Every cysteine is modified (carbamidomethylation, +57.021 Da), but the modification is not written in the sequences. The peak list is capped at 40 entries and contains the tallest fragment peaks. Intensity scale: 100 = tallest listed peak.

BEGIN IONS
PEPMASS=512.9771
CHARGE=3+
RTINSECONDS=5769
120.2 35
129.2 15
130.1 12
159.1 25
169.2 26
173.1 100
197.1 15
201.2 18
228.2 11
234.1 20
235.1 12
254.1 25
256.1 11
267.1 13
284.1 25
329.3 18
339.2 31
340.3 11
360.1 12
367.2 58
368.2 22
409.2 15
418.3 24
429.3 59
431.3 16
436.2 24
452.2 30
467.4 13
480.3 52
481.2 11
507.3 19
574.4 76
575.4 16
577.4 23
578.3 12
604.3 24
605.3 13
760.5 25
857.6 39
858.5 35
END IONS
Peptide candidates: {"SIPVGLLPWGVAISK": "90%"}
Modified residues: none; Molecular formula: C74H121N17O18; Mass error: +1.2 ppm; Backbone bonds with an ion: 6 of 14; Residues the ladder does not order: S1-I2, P3-L7, G10-V11, A12-I13, S14-K15
Marked peaks: y1-H2O = 129.2, W immonium = 159.1, a2 = 173.1, b2 = 201.2, y2 = 234.1, y3-H2O = 329.3, y4 = 418.3, y8^2 = 429.3, prec-H2O^3 = 507.3, y6 = 574.4, y6 13C = 575.4, y7 = 760.5, y8 = 857.6

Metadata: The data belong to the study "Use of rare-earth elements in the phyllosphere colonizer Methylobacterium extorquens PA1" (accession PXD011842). Taxonomy: Methylorubrum extorquens PA1. Sample conditions: strain: PA1; material: bacterial cells; setting: in planta (Arabidopsis thaliana phyllosphere). Peptides were generated by digestion with trypsin. Peptides were fragmented with HCD and the spectra were recorded on Orbitrap Fusion. Fragment tolerance: 0.5 m/z.